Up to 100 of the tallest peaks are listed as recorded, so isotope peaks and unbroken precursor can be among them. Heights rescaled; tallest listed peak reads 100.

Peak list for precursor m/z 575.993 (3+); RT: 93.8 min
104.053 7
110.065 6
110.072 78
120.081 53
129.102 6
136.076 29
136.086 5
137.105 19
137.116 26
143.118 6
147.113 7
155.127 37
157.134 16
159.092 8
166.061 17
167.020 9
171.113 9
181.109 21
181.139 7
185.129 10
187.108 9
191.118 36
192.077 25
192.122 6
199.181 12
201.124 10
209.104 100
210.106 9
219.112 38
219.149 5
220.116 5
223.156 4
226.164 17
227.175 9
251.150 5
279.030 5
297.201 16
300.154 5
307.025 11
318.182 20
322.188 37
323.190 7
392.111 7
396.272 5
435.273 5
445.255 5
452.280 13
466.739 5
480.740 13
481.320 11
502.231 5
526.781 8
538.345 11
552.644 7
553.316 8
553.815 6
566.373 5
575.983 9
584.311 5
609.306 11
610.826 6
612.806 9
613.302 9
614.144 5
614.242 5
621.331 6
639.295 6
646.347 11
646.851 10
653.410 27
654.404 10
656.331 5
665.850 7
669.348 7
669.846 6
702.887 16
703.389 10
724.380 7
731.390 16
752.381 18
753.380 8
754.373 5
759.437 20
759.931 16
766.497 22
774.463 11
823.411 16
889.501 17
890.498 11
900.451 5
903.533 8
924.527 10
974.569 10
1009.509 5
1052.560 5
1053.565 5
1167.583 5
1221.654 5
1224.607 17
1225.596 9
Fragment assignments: 155.13 = y1+ +K[Label:13C(6)15N(2)]; 226.16 = y2+ +A; 297.20 = y3+ +A; 396.27 = y4+ +V; 566.37 = y6+ +GL; 653.41 = y7+ +S; 766.50 = y8+ +I; 903.53 = y9+ +H; 452.28 = y9++; 974.57 = y10+ +A; 553.32 = y11++ +M; 610.83 = y12++ +D; 646.35 = y13++ +A; 702.89 = y14++ +L; 759.44 = y15++ +L; 209.10 = b2+ +AH; 322.19 = b3+ +L; 435.27 = b4+ +L; 621.33 = b6+ +AD; 752.38 = b7+ +M; 823.41 = b8+ +A; 480.74 = b9++ +H; 609.31 = b12++ +ISG; 665.85 = b13++ +L; 137.12 = y1-H2O+; 181.11 = a2+; 724.38 = a7+; 143.12 = int(GL-CO); 157.13 = int(LA-CO); 171.11 = int(GL); 185.13 = int(LA); 199.18 = int(LL-CO); 201.12 = int(IS); 223.16 = int(HL-CO); 227.18 = int(LL); 251.15 = int(HL); 300.15 = int(LAD); 104.05 = immonium M; 110.07 = immonium H; 210.11 = b2+ iso1; 323.19 = b3+ iso1; 553.82 = y11++ iso1; 646.85 = y13++ iso1; 703.39 = y14++ iso1; 753.38 = b7+ iso1
Candidate sequences:
1) AHLLADMAHISGLVAAK[Label:13C(6)15N(2)] (0.99)
Mods: a heavy SILAC label on K17
Molecular formula: C70[13C]6H128N20[15N]2O21S
Theoretical neutral mass: 1724.9487 Da
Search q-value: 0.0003
Protein: Serine hydroxymethyltransferase, mitochondrial (SHMT2, P34897)
Location: 246-262
Species: Homo sapiens
Precursor neutral mass: 1724.957 Da
Order not fixed by the main ion series: A1-H2

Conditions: Taxonomy: Homo sapiens. Sample details: strain: SNU-1; material: cells; health: stomach cancer; fraction: fraction 7. Cleavage enzyme: trypsin. Run on Q Exactive, fragmented with HCD.